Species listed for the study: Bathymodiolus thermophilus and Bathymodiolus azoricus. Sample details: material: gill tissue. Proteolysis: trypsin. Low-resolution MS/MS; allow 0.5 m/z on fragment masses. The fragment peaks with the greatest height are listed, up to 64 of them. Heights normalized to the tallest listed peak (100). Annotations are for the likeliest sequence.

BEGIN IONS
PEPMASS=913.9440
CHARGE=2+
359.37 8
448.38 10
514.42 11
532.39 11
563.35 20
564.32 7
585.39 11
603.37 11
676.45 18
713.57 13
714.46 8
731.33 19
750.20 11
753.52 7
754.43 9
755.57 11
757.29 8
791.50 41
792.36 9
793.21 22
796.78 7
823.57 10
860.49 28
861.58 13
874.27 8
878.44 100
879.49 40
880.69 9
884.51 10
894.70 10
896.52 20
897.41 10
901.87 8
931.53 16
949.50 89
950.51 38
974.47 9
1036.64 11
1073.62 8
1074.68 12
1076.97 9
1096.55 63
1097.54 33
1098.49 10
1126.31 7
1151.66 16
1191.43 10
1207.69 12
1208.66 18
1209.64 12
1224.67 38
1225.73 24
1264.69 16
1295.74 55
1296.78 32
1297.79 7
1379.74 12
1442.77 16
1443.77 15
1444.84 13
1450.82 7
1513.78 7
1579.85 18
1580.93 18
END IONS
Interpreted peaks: 448.38 is y(4), 563.35 is y(5) +D, 676.45 is y(6) +L, 791.50 is y(7) +D, 878.44 is y(8) +S, 949.50 is y(9) +A, 1096.55 is y(10) +F, 1224.67 is y(11) +Q, 1295.74 is y(12) +A, 1442.77 is y(13) +F, 1513.78 is y(14) +A, 793.21 is y(15) 2+ +A, 532.39 is b(5), 603.37 is b(6) +A, 731.33 is b(7) +Q, 1036.64 is b(10) +FAS, 1151.66 is b(11) +D, 1264.69 is b(12) +L, 1379.74 is b(13) +D, 1450.82 is b(14) +A, 1579.85 is b(15) +E, 359.37 is y(3)-H2O, 514.42 is b(5)-H2O, 585.39 is b(6)-H2O, 860.49 is b(8)-H2O or y(8)-H2O, 931.53 is b(9)-H2O or y(9)-H2O, 564.32 is y(5) M+1, 792.36 is y(7) M+1, 879.49 is y(8) M+1, 950.51 is y(9) M+1, 1097.54 is y(10) M+1, 1225.73 is y(11) M+1, 1296.78 is y(12) M+1, 1443.77 is y(13) M+1, 1580.93 is b(15) M+1
Call: ELAAFAQFASDLDAETK
Estimated confidence: confident, 99%
Runners-up: none close
Modified residues: none; Formula: C81H123N19O29; Calculated monoisotopic mass: 1825.8734 Da; Mass error: +0.0 ppm; Matched intensity: 75%; Precursor neutral mass: 1825.873 Da